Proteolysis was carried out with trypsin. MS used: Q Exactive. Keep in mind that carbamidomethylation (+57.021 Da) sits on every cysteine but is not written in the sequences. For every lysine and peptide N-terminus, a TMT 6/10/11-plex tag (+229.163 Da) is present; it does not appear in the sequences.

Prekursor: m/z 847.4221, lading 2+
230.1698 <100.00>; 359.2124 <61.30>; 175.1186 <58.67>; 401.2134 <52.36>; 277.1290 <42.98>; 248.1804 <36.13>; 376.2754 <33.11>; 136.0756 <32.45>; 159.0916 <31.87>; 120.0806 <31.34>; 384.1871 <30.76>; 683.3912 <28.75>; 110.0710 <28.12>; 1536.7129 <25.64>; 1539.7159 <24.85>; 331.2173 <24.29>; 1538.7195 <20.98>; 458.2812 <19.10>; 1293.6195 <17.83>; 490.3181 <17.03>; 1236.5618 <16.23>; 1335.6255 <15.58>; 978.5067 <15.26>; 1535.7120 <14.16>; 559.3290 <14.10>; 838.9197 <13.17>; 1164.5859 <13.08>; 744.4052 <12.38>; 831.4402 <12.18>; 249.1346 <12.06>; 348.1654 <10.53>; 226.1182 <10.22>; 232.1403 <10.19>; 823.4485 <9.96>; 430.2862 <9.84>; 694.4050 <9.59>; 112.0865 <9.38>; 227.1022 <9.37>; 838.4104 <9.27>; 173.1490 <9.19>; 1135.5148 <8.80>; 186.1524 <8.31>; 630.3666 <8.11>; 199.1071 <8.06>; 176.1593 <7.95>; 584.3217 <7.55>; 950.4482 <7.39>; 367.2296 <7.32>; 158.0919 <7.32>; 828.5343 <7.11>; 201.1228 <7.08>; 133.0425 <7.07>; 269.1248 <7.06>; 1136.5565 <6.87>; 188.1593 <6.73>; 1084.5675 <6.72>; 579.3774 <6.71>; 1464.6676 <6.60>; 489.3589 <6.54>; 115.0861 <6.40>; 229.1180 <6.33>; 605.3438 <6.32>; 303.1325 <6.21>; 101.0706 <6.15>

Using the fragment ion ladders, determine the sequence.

Taking the precursor at m/z 847.4221 with its charge of 2+, we get a neutral mass of 1692.830 Da.

y fragments, read from the C-terminus, starting with one water and one proton (19.018):
y1 175.1186: +156.1008 = R
y3 401.2134: +226.0948 = a gap (could be E + P, in either order)
y? 1135.5148: +734.3014 = a gap of unknown composition
y? 1236.5618: +101.0470 = T
y? 1335.6255: +99.0637 = V
Beyond the last y ion, up to the whole peptide (MH+): 358.21 = E with the terminal +229.16

For the b series, read from the N-terminus and start from a proton (1.007):
b1 359.2124: +358.2051 = E with the terminal +229.16
b2 458.2812: +99.0688 = V
b3 559.3290: +101.0478 = T
b4 630.3666: +71.0376 = A
b5 744.4052: +114.0386 = N
b6 831.4402: +87.0350 = S
b7 978.5067: +147.0665 = F
b8 1164.5859: +186.0792 = W
b9 1293.6195: +129.0336 = E
Interval from the last b ion to the full peptide (MH+ less H2O): 382.21 = a gap of unknown composition

Putting the steps together: EVTANSFWE<226.0948>R. This is not a full sequence.

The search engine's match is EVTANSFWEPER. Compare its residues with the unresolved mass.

PE weighs 226.095, for the gap of 226.0948.
The peptide's calculated mass is 1692.831 Da.

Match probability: 99%
Peak assignments: imm. R-NH3 112.0865, imm. F 120.0806, y1-NH3 158.0919, imm. W 159.0916, y1 175.1186, int(EP-CO) 199.1071, int(VT) 201.1228, int(EP) 227.1022, tag ion 230.1698, a1 331.2173, b1 359.2124, y3-NH3 384.1871, y3 401.2134, a2 430.2862, b2 458.2812, b3 559.3290, b4 630.3666, b5 744.4052, b6 831.4402, parent-H2O++ 838.4104, parent-H2O++ isotope 838.9197, b7 978.5067, y9 1135.5148, b8 1164.5859, y10 1236.5618, b9 1293.6195, y11 1335.6255